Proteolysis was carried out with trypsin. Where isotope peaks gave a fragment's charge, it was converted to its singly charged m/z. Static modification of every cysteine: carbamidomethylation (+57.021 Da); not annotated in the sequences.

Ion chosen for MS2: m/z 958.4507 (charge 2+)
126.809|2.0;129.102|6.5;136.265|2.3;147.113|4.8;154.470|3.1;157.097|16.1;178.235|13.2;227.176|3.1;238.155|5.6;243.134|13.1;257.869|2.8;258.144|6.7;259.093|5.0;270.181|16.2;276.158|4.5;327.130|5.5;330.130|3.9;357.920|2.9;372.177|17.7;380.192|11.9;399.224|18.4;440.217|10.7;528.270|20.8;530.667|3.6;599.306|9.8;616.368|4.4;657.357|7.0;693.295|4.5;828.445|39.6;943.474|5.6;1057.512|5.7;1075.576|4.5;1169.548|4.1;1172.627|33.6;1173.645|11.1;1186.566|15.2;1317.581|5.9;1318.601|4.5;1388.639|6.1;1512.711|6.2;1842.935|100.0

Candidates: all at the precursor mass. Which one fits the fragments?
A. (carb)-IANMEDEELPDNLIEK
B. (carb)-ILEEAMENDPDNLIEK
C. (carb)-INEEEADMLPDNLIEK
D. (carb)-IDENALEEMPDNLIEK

It is B, (carb)-ILEEAMENDPDNLIEK. The number of matched b and y ions is 5 for A, 13 for B, 5 for C and 5 for D.

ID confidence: very likely
Ion assignments:
m/z 828.445: y7
m/z 528.270: b4
m/z 399.224: b3
m/z 372.177: int. LEE
m/z 270.181: b2
m/z 157.097: b1
m/z 1186.566: y10
m/z 243.134: int. LE
m/z 440.217: int. PDNL
m/z 599.306: b5
m/z 258.144: y2-H2O
m/z 129.102: a1
m/z 1388.639: y12
m/z 1057.512: y9
m/z 943.474: y8
m/z 327.130: int. NDP
m/z 259.093: int. EE
m/z 147.113: y1
m/z 276.158: y2
m/z 616.368: y5
m/z 1169.548: y10-NH3
m/z 330.130: int. EEA
m/z 227.176: int. LI